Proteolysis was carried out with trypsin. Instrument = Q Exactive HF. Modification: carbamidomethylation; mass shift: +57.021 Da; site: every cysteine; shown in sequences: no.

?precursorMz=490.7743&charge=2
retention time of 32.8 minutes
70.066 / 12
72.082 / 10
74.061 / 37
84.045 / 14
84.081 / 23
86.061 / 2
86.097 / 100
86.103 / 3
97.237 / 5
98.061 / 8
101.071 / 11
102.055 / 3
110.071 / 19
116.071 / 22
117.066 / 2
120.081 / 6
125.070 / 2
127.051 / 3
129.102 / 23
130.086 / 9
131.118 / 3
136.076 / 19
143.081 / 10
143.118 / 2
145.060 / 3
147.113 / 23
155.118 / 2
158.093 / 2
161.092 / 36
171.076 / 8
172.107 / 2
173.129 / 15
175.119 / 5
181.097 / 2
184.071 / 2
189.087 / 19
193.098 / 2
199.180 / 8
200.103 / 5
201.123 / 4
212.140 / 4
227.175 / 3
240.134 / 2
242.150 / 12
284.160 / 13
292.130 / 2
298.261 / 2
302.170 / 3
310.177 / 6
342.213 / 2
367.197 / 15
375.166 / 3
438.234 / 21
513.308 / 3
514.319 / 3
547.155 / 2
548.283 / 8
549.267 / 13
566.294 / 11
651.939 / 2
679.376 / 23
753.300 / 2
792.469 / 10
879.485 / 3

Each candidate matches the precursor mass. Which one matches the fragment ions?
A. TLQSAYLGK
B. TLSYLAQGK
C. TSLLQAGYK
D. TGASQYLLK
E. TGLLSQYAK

It is C, TSLLQAGYK.

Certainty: almost certain, 99%
Assignments: 74.06 a1; 84.05 immonium Q-NH3; 84.08 immonium K-NH3; 86.10 immonium L/I; 101.07 immonium Q; 129.10 y1-H2O; 130.09 y1-NH3; 136.08 immonium Y; 147.11 y1; 161.09 a2; 171.08 b2-H2O; 172.11 int(QA-CO); 173.13 int(SL-CO); 189.09 b2; 199.18 int(LL-CO); 200.10 int(QA); 201.12 int(SL); 227.18 int(LL); 242.15 int(LQ); 284.16 b3-H2O; 292.13 int(AGY); 302.17 b3; 310.18 y2; 367.20 y3; 438.23 y4; 549.27 y5-NH3; 566.29 y5; 679.38 y6; 792.47 y7; 879.49 y8